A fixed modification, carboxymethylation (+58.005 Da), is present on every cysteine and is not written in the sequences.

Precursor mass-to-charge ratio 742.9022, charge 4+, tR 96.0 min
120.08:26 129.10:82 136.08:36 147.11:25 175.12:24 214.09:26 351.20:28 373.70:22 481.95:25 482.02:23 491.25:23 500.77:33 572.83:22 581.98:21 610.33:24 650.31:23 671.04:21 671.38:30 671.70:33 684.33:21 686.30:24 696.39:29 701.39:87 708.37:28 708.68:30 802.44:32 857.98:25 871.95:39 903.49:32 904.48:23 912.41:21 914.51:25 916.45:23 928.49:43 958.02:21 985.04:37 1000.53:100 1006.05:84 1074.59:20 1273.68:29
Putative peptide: no confident match
Neutral mass: 2967.580 Da

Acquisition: Sample species: Homo sapiens. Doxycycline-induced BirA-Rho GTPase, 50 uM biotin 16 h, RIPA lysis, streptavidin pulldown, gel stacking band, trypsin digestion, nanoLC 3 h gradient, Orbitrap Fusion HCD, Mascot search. The sample: material: immortalized podocytes, streptavidin pulldown; treatment: BioID bait Cdc42; genotype: wild type. Digested with trypsin. Analysis was carried out on Orbitrap Fusion.